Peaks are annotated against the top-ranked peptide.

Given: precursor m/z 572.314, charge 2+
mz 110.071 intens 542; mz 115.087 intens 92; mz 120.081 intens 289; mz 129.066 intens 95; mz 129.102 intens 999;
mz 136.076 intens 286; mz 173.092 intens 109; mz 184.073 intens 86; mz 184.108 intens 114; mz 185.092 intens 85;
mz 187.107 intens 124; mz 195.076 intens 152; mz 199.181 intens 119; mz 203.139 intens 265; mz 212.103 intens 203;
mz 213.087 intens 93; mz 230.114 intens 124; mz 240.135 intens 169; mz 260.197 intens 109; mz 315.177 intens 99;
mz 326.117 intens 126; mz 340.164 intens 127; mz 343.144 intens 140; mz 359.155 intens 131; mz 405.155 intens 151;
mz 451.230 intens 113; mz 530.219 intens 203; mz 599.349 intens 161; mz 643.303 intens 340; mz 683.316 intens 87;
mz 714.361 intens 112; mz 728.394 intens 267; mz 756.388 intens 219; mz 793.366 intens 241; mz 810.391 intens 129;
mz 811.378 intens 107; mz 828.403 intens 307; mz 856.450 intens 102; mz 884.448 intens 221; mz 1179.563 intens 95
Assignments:
184.108,a2
195.076,b2-NH3
203.139,y2
212.103,b2
230.114,internal AGT
326.117,b3-NH3
343.144,b3
683.316,b7-NH3
810.391,b8-H2O
811.378,b8-NH3
828.403,b8
Leading candidate: NPMKAGTQLLA (probable, 90%)
Calculated mass: 1142.6118 Da | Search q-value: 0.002 | Protein match: Integrin alpha-V (ITGAV, P06756) | Protein's organism: Homo sapiens

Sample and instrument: This sample is of Homo sapiens origin. Sample details: material: lung tumor tissue; clinical group: non-small cell lung carcinoma; extract: MHC class I immunoprecipitation (W6/32), eluted peptides. No enzymatic digestion preceded the measurement of these peptides. Acquired on orbitrap.